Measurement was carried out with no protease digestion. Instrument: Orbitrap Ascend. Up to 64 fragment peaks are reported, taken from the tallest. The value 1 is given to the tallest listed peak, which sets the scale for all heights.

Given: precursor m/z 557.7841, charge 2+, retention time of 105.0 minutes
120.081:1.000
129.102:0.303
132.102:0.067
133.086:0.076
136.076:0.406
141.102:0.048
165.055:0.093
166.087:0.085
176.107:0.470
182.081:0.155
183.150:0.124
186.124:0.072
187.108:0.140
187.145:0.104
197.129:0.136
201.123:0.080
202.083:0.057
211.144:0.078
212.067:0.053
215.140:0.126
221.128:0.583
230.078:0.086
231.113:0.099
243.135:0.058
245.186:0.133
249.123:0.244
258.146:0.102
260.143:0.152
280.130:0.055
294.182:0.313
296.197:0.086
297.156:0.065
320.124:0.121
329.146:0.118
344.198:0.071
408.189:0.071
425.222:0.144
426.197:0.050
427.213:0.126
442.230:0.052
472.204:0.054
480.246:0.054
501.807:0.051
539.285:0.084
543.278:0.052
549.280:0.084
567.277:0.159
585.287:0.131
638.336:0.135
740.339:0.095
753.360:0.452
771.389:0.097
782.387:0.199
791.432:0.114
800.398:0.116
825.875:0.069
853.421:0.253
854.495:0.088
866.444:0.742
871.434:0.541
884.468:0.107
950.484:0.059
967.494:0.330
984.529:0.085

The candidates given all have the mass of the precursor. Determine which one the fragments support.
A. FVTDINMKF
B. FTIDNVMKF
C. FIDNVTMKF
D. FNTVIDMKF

Answer: B
b and y ions that find a matching peak: 4 for A, 8 for B, 4 for C and 4 for D.

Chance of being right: 0.99
Fragment ions:
* 120.081 = Imm-F
* 166.087 = y1
* 187.145 = internal TI-CO
* 197.129 = internal TI-H2O
* 202.083 = internal DN-CO
* 215.140 = internal TI
* 221.128 = a2
* 230.078 = internal DN
* 231.113 = b2-H2O
* 249.123 = b2
* 260.143 = internal MK
* 294.182 = y2
* 329.146 = internal DNV
* 344.198 = b3-H2O
* 425.222 = y3
* 442.230 = internal IDNV
* 638.336 = y5
* 753.360 = y6
* 866.444 = y7
* 967.494 = y8